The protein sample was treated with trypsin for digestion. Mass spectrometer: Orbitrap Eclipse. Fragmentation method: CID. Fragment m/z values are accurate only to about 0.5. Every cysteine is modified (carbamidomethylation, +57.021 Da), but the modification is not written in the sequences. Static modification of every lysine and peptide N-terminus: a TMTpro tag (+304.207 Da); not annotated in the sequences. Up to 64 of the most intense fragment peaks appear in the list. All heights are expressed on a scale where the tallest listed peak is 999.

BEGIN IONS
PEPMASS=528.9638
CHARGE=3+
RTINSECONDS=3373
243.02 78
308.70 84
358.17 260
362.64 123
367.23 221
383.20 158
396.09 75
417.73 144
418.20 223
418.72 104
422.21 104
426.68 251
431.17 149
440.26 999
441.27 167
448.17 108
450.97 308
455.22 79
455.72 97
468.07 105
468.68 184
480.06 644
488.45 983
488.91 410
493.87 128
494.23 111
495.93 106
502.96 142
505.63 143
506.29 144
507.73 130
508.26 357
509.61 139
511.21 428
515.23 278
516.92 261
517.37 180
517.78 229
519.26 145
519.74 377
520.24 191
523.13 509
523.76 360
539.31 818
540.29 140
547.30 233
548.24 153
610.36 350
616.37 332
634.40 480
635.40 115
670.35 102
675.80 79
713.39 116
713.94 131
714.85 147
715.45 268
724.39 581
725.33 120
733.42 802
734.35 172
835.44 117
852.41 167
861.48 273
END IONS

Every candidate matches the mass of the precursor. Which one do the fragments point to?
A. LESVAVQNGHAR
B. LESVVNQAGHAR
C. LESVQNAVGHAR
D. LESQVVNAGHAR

C (LESVQNAVGHAR). A count of matched b and y ions gives 10 for A, 11 for B, 15 for C and 11 for D.

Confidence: 0.99
Assigned peaks:
y7++: 362.64
y3: 383.20
b1: 418.20
y4-H2O: 422.21
y8++: 426.68
y4: 440.26
y4 isotope: 441.27
b6++: 488.45
y10++: 519.74
p-H2O+++: 523.13
b7++: 523.76
y5: 539.31
y5 isotope: 540.29
b2: 547.30
y6: 610.36
b3-H2O: 616.37
b3: 634.40
b3 isotope: 635.40
b10++: 670.35
b4-H2O: 715.45
y7: 724.39
y7 isotope: 725.33
b4: 733.42
b4 isotope: 734.35
y8: 852.41
b5: 861.48